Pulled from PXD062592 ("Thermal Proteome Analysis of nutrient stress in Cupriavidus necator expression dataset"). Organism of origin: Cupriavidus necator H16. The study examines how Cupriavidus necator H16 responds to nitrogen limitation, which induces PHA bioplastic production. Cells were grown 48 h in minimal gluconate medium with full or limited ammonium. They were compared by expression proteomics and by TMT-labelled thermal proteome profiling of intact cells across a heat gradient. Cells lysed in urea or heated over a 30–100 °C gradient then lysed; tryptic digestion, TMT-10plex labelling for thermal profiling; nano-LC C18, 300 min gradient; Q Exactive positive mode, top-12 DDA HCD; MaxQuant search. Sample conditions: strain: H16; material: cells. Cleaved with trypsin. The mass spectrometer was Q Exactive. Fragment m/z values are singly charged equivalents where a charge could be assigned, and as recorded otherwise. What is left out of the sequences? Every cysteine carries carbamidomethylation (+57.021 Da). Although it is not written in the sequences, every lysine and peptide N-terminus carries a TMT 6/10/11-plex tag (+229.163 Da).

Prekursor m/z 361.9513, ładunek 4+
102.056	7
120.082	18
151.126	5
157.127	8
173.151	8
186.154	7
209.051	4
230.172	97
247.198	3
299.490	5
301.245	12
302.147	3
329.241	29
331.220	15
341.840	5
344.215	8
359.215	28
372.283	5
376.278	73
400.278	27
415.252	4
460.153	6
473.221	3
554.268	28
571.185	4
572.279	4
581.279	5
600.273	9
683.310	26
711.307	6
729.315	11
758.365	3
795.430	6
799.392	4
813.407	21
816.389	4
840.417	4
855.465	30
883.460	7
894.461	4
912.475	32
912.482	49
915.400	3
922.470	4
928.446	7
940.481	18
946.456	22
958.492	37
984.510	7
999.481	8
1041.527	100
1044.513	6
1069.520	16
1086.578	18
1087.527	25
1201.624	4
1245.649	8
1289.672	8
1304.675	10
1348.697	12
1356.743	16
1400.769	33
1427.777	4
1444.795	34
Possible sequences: none found
Precursor neutral mass: 1443.776 Da